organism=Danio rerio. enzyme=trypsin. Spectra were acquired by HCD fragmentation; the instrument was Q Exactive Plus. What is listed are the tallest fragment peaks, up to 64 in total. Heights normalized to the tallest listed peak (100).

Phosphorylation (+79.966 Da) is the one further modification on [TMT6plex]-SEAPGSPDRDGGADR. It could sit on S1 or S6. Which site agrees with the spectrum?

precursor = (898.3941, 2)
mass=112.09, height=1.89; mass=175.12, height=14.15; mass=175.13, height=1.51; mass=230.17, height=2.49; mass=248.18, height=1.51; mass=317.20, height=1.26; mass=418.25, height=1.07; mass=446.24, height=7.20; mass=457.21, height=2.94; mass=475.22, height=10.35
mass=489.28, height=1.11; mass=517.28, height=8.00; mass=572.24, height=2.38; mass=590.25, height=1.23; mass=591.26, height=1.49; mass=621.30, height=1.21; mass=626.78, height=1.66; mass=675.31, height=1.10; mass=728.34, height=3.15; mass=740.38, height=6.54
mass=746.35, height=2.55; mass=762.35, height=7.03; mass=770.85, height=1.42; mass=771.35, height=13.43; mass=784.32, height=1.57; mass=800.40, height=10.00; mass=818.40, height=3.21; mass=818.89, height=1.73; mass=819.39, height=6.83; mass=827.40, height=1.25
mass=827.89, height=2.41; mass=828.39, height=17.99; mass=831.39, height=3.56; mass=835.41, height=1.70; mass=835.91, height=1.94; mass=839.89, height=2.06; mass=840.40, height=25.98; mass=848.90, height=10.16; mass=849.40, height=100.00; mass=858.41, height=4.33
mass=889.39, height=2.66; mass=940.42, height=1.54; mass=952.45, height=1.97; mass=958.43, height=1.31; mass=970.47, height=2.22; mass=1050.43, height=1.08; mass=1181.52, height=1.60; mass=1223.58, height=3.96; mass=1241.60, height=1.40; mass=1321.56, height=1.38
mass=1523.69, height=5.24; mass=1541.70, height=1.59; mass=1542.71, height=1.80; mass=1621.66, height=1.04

When tested against b1 at 317.20, b2 at 446.24 and b3 at 517.28, the placement at S6 holds and the placement at S1 does not. The answer is S6, corresponding to [TMT6plex]-SEAPGS[Phospho]PDRDGGADR.

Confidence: high, 99%
Matched peaks: Imm-R-NH3 112.09; y1 175.12; cleaved tag 230.17; b1 317.20; a2 418.25; b2 446.24; y5-H2O 457.21; y5 475.22; a3 489.28; b3 517.28; y6-H2O 572.24; y6 590.25; y12-H3PO4++ 591.26; y13-H3PO4++ 626.78; y7-H2O 728.34; b6-H3PO4 740.38; y7 746.35; b14-H3PO4++ 762.35; p-H3PO4++ 849.40; p-H2O++ 889.39; y9-H2O 940.42; b8-H3PO4 952.45; y9 958.43; b8 1050.43; y12-H3PO4 1181.52; b10-H3PO4 1223.58; b10 1321.56; b14-H3PO4 1523.69; b14 1621.66